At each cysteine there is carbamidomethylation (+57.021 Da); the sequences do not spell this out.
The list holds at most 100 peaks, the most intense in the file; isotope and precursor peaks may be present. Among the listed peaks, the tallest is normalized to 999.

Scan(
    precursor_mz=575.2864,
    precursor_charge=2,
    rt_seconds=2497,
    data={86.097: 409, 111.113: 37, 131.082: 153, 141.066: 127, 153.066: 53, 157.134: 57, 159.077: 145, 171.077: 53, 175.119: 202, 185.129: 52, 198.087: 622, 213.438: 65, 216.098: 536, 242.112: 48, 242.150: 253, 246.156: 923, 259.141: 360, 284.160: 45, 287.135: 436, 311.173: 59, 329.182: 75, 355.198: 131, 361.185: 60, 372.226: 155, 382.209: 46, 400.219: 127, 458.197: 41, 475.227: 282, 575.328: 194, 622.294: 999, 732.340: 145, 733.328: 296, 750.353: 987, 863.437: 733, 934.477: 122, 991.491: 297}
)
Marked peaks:
175.119  y(1) +R
246.156  y(2) +A
361.185  y(3) +D
475.227  y(4) +N
622.294  y(5) +F
750.353  y(6) +Q
863.437  y(7) +L
934.477  y(8) +A
991.491  y(9) +G
159.077  b(2) +AS
216.098  b(3) +G
287.135  b(4) +A
400.219  b(5) +L
458.197  y(4)-NH3
732.340  y(6)-H2O
733.328  y(6)-NH3
141.066  b(2)-H2O
198.087  b(3)-H2O
382.209  b(5)-H2O
131.082  a(2)
259.141  a(4)
372.226  a(5)
157.134  int AL-CO
185.129  int AL
242.150  int LQ
329.182  int SGAL
86.097  imm L/I
First choice: ASGALQFNDAR (high, 99%)
Modified residues: none | Molecular formula: C48H76N16O17 | Calculated mass: 1148.5574 Da | Error: +0.7 ppm | Explained intensity: 93% | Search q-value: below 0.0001 | Measured neutral mass: 1148.558 Da | Residues the ladder does not order: A1-S2

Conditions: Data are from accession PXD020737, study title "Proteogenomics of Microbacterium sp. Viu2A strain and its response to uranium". The sample was obtained from Microbacterium sp. Digestion of the proteins employed trypsin. Instrument = Q Exactive HF.